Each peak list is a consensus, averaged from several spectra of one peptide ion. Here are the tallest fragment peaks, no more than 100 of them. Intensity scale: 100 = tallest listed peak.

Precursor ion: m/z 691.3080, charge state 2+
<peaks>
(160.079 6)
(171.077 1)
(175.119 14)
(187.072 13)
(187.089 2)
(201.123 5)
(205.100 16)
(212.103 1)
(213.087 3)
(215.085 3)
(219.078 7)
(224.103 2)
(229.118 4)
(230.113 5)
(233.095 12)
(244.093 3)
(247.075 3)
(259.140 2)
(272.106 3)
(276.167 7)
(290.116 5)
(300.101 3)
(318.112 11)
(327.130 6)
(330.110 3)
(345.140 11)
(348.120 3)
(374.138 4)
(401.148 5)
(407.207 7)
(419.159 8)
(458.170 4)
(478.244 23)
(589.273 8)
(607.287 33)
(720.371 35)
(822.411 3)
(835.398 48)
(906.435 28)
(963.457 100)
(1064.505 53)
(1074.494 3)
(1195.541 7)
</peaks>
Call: ADMTGADIEAMTR (prob. 99%)
Modified residues: none
Share of listed intensity explained: 94%
Bond coverage: 11 of 12
Organism: Escherichia coli
Order taken from the database: A1-D2
Fragment assignments:
175.119 y1
276.167 y2
407.207 y3
478.244 y4
607.287 y5
720.371 y6
835.398 y7
906.435 y8
963.457 y9
1064.505 y10
1195.541 y11
187.072 b2
318.112 b3
419.159 b4
259.140 y2-NH3
589.273 y5-H2O
300.101 b3-H2O
401.148 b4-H2O
458.170 b5-H2O
290.116 a3
201.123 internal-DI-CO
205.100 internal-MT-CO
212.103 internal-TGA-H2O
215.085 internal-MT-H2O
219.078 internal-DM-CO
229.118 internal-DI
230.113 internal-TGA
233.095 internal-MT
244.093 internal-GAD
247.075 internal-DM
330.110 internal-DMT-H2O
345.140 internal-TGAD
348.120 internal-DMT

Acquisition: Species of origin: Escherichia coli. Note that fragmentation was by HCD.